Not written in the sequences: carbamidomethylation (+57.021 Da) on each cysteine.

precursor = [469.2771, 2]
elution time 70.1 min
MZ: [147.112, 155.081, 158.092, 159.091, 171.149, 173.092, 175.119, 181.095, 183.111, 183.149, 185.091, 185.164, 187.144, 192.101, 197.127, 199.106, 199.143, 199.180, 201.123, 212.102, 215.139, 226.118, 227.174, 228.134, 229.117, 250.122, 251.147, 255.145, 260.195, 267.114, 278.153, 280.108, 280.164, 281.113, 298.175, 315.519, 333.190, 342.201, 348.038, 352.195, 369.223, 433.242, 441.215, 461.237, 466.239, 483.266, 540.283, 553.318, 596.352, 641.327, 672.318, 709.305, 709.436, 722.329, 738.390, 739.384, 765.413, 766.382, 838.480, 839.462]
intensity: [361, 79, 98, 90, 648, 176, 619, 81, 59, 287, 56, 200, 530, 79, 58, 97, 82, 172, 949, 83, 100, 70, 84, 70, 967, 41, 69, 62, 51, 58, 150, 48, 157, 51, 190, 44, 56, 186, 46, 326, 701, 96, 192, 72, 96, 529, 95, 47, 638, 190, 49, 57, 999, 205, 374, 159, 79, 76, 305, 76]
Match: VEILNPPR [confident]
Formula: C42H72N12O12; Bonds covered: 6 of 7; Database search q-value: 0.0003; Organism: Homo sapiens; Observed mass: 936.540 Da; Order not fixed by the main ion series: none
Ion assignments:
| m/z | ion |
|---|---|
| 175.12 | y(1) |
| 369.22 | y(3) |
| 483.27 | y(4) |
| 596.35 | y(5) |
| 709.44 | y(6) |
| 838.48 | y(7) |
| 229.12 | b(2) |
| 342.20 | b(3) |
| 158.09 | y(1)-NH3 |
| 255.15 | y(2)-NH3 |
| 352.20 | y(3)-NH3 |
| 466.24 | y(4)-NH3 |
| 201.12 | a(2) |
| 199.18 | int IL-CO |
| 212.10 | int NP |
| 227.17 | int IL |
| 228.13 | int LN |

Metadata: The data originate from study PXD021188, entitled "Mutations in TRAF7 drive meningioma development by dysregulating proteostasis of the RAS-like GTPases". The sample material stems from Homo sapiens. Experimental condition: material: primary meningeal cells; extract: tryptic digest, total proteome. Digested with trypsin. Measured on Q Exactive HF.